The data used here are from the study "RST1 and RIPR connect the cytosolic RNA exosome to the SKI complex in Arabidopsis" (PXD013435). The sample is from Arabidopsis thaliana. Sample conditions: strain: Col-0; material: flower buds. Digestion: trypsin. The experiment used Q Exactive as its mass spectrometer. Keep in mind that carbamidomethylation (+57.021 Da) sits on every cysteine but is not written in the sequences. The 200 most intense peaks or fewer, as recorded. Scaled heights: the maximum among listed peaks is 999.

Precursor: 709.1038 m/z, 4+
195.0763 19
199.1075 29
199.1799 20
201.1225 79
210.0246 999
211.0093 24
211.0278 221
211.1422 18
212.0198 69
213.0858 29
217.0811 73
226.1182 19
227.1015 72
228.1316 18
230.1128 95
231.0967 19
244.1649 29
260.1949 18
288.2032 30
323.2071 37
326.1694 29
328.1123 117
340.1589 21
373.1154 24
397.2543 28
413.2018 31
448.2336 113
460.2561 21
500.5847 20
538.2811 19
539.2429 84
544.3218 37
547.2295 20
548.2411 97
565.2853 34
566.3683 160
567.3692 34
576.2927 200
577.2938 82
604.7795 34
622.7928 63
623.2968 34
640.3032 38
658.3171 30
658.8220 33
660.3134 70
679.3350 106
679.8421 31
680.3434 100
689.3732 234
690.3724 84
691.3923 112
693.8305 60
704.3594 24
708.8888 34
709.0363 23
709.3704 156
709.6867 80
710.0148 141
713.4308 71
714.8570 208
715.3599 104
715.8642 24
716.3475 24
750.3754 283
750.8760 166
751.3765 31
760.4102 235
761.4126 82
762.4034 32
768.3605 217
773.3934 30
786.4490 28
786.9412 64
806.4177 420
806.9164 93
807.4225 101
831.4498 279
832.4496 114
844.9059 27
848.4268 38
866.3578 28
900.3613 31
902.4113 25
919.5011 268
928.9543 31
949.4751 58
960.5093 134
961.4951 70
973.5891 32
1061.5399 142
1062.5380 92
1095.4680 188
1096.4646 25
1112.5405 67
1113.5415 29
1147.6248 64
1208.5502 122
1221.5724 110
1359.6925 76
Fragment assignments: 201.1225 is b2+, 228.1316 is internal VGA, 288.2032 is y2+, 448.2336 is y3+, 500.5847 is b15+++, 538.2811 is b16+++, 565.2853 is b11++, 576.2927 is y4+, 577.2938 is y4+ 13C, 622.7928 is b12++, 623.2968 is b12++ 13C, 658.8220 is y11-H2O++, 679.3350 is b13++, 679.8421 is b13++ 13C, 689.3732 is y5+, 690.3724 is y5+ 13C, 714.8570 is b14++, 715.3599 is b14++ 13C, 715.8642 is b14++ 13C2, 750.3754 is b15++, 750.8760 is b15++ 13C, 751.3765 is b15++ 13C2, 760.4102 is y6+, 761.4126 is y6+ 13C, 831.4498 is y7+, 832.4496 is y7+ 13C, 928.9543 is b18-NH3++, 1061.5399 is y9+, 1062.5380 is y9+ 13C, 1112.5405 is b11-NH3+, 1113.5415 is b11-NH3+ 13C, 1221.5724 is y10+
Plausible peptides:
* ISKDTHGYVGADLAALCTEAALQCIR (confidence 0.99)
Formula: C120H197N35O40S2
Theoretical neutral mass: 2832.3898 Da
Precursor error: -1.3 ppm
Intensity explained: 36%
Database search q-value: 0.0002
Measured neutral mass: 2832.386 Da
Order taken from the database: I1-S2, K3-A11, T18-E19, I25-R26